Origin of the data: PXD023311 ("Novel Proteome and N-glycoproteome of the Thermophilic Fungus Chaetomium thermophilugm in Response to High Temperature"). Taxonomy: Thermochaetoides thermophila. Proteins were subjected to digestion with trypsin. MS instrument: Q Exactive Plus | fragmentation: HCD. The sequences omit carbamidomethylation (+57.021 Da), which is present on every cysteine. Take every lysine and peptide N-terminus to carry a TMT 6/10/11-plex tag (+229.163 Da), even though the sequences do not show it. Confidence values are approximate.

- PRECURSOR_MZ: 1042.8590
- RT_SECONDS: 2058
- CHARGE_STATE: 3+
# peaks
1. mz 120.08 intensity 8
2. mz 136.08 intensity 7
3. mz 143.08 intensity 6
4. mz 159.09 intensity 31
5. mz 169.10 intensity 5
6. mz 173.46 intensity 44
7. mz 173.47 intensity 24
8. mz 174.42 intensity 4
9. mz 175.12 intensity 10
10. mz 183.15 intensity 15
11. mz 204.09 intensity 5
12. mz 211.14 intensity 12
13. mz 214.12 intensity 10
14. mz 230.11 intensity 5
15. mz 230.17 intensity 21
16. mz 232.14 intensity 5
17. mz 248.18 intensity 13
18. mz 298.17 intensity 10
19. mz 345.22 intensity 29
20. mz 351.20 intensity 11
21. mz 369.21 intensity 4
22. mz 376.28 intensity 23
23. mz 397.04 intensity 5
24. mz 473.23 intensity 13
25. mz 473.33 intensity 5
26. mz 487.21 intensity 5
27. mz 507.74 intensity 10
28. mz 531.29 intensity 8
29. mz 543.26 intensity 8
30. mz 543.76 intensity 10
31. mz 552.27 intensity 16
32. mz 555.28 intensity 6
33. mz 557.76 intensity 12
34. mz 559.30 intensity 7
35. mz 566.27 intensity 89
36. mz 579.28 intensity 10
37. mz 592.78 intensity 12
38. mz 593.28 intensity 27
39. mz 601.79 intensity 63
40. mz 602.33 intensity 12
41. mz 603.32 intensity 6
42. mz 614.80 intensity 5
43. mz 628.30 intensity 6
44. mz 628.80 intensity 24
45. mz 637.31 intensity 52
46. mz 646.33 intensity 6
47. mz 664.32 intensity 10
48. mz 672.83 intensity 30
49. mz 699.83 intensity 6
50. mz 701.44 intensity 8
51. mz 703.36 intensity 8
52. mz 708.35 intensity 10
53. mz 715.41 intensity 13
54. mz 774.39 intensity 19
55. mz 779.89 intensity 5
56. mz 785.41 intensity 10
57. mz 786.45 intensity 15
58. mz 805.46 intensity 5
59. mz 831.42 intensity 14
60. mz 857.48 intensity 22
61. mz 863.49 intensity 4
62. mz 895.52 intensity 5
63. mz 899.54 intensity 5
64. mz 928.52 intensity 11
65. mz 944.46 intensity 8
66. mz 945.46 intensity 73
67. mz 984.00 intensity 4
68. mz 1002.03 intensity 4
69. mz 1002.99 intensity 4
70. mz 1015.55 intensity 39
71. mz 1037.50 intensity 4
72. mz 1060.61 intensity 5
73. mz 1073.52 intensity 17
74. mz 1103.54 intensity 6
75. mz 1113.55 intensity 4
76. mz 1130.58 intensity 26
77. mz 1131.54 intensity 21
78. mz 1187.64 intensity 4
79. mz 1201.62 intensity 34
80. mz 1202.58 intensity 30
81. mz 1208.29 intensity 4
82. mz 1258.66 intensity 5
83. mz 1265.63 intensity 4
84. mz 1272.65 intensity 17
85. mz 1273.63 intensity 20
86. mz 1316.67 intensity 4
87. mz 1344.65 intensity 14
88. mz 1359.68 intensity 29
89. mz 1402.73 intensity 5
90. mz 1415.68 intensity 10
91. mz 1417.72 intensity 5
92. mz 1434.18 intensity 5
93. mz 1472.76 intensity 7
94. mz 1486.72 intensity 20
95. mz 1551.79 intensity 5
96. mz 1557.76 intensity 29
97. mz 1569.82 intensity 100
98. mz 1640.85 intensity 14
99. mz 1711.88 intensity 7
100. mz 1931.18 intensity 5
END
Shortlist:
  AGSGGSGAGNWAAAAAAPLSAADSAAAIAADLGR (confidence 0.99)
Calculated mass: 3125.5693 Da
Precursor mass error: -4.5 ppm
Cleavages seen: 27 of 33
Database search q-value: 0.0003
From protein: RING-type E3 ubiquitin transferase (CTHT_0000320, G0RXT5)
Residues: 544-577
Observed mass: 3125.555 Da
Order taken from the database: A1-G5, A30-D31
Fragment ions:
  143.08 int. AA
  159.09 imm W
  169.10 int. AP
  175.12 y1
  183.15 int. PL-28
  211.14 int. PL
  214.12 int. AAA
  230.11 int. SAA
  230.17 intact tag
  232.14 y2
  298.17 int. PLS
  345.22 y3
  369.21 int. APLS
  531.29 y5
  555.28 int. PLSAAD
  559.30 b5
  602.33 y6
  646.33 b6
  703.36 b7
  715.41 y7
  774.39 b8
  785.41 y17(2+)
  786.45 y8
  831.42 b9
  857.48 y9
  928.52 y10
  945.46 b10
  1015.55 y11
  1103.54 a11
  1113.55 y12-17
  1130.58 y12
  1131.54 b11
  1201.62 y13
  1202.58 b12
  1272.65 y14
  1344.65 b14
  1359.68 y15
  1415.68 b15
  1472.76 y16
  1486.72 b16
  1551.79 y17-18
  1557.76 b17
  1569.82 y17
  1640.85 y18
  1711.88 y19